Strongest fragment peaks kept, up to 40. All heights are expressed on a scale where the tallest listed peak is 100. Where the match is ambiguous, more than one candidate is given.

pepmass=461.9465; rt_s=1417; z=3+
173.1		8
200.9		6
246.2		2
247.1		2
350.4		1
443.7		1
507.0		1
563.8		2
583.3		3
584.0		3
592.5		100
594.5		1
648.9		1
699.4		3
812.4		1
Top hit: SLGNTVLPEKVVK
ID confidence: confident, 99%
Also possible: n/a
Error: +3.1 ppm | Intensity explained: 90% | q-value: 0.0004 | Protein match: Isoleucine--tRNA ligase (ileS, A0A2T5IR36) | Protein's organism: Trichococcus patagoniensis | Measured neutral mass: 1382.818 Da | Stretches of unproven order: S1-L2, G3-V6, P8-V11, V12-K13
Peak assignments: 246.2 y2 | 699.4 y6 | 812.4 y7 | 592.5 y11^2+ | 200.9 b2 | 583.3 y11-18^2+ | 173.1 a2 or y3^2+

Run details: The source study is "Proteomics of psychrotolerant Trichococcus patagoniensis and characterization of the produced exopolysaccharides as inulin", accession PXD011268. Taxonomy: Trichococcus patagoniensis. Digest: trypsin. MS instrument: LTQ Orbitrap | fragmentation: CID. Fragment tolerance: 0.5 m/z.